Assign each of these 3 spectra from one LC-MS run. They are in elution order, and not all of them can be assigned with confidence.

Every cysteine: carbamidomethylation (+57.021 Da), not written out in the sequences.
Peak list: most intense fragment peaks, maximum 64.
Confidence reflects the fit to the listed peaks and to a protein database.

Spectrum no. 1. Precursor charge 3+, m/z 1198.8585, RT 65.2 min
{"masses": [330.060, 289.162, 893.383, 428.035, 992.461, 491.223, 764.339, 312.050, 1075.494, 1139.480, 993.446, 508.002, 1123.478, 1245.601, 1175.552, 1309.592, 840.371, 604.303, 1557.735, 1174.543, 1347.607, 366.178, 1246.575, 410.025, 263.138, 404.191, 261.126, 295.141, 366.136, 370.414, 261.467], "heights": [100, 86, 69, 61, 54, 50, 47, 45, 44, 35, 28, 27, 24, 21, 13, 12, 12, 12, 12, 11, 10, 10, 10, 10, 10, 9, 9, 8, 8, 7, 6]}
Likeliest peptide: GVGGDEDANMETIIYEGYGPGGTAVM[+15.9949]VECLSDNR isolated at M+2, moderate
Identified fragments: y2 (289.162), y3 (404.191), y4 (491.223), y5 (604.303), y6 (764.339), y7 (893.383), y8 (992.461), y9-CH4SO (1075.494), y9 (1139.480), y11-CH4SO (1245.601), y11 (1309.592), y15-CH4SO (1557.735)

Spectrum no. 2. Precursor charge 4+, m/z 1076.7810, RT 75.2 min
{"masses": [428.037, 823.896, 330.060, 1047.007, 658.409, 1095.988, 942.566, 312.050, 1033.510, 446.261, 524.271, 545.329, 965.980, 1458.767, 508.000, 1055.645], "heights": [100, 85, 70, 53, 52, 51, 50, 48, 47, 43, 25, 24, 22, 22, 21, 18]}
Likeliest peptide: RISEETHHALTELS[+79.9663]TNAGYPITETLSGSGDLGQVLVDAIK isolated at M+1, very low; or RIS[+79.9663]EETHHALTELSTNAGYPITETLSGSGDLGQVLVDAIK isolated at M+1, very low; or RISEETHHALTELST[+79.9663]NAGYPITETLSGSGDLGQVLVDAIK isolated at M+1, very low; or RISEETHHALT[+79.9663]ELSTNAGYPITETLSGSGDLGQVLVDAIK isolated at M+1, very low
Too few site-determining ions to place the modification firmly.
Identified fragments, assuming the first: y4 (446.261), y5 (545.329), y6 (658.409), y9 (942.566), b19-H3PO4^2+ (1047.007), y10 (1055.645), b19^2+ (1095.988), y15 (1458.767)

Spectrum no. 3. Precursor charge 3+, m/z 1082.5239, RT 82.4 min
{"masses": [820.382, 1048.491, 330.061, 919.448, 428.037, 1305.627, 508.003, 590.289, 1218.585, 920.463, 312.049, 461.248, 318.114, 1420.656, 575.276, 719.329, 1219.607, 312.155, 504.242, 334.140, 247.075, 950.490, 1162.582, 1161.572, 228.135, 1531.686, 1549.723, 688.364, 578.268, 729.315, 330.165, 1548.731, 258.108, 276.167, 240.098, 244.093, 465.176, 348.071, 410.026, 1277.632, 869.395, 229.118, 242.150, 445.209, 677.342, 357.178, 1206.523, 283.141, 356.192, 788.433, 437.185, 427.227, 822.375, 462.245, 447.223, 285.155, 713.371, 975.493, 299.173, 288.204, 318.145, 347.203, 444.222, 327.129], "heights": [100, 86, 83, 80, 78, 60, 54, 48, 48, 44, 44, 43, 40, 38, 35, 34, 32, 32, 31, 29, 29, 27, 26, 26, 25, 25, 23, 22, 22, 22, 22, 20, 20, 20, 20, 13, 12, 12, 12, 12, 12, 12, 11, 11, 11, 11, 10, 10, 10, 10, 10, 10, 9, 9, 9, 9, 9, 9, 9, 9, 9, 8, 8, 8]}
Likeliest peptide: MDAFIQYGIVAGVQAMQDSGLEVTEENATR isolated at M+2, high
Identified fragments: int(VQ) (228.135), int(EV) (229.118), int(IQ) (242.150), int(QD) (244.093), b2 (247.075), y2 (276.167), int(GVQ) (285.155), int(VQA) (299.173), int(EVT-H2O) (312.155), b3 (318.114), int(EVT) (330.165), int(DAF) (334.140), y3 (347.203), int(AGVQ) (356.192), a4 (437.185), y4-NH3 (444.222), int(DAFI) (447.223), y4 (461.248), b4 (465.176), b5 (578.268), y5 (590.289), y6 (719.329), y7 (820.382), b7 (869.395), y8 (919.448), y9 (1048.491), y10 (1161.572), y10 M+1 (1162.582), y11 (1218.585), y12 (1305.627), y13 (1420.656), y14-NH3 (1531.686), y14 (1548.731), y14 M+1 (1549.723)

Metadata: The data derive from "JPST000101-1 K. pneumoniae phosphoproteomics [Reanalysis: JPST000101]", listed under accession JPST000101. The analysed material came from Klebsiella pneumoniae. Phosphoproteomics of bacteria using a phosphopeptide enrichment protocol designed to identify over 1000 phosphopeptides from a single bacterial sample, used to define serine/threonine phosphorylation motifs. The sample was digested using trypsin. Instrument used: TripleTOF 5600.